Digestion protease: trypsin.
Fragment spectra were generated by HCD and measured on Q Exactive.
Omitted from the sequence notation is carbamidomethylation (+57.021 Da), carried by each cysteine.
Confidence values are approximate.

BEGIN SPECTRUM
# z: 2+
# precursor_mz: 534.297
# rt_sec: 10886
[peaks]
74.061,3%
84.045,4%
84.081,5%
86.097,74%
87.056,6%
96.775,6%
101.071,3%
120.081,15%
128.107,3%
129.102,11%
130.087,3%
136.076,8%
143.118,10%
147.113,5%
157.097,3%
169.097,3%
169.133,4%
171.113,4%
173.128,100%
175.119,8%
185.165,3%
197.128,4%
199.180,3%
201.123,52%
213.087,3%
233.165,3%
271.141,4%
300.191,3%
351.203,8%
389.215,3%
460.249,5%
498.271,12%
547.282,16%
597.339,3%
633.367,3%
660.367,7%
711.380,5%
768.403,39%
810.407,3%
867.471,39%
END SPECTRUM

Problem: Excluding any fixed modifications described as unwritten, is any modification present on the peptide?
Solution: No, there is none to report.

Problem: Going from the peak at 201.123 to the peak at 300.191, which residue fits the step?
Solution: A gap of 99.068 fits valine (V), residue mass 99.068.

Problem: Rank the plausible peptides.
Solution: SLVGNVFGFK (confident)

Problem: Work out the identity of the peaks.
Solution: {"y_1": 147.113, "y_3": 351.203, "y_4": 498.271, "y_5": 597.339, "y_6": 711.380, "y_7": 768.403, "y_8": 867.471, "b_2": 201.123, "b_3": 300.191, "y_1-H2O": 129.102, "y_1-NH3": 130.087, "a_2": 173.128, "VG internal": 157.097, "VGN internal": 271.141, "immonium K-NH3": 84.081, "immonium L/I": 86.097, "immonium N": 87.056, "immonium F": 120.081}

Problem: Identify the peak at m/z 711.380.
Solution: The signal at m/z 711.380 corresponds to y_6, namely the last 6 residues (NVFGFK), charge 1+.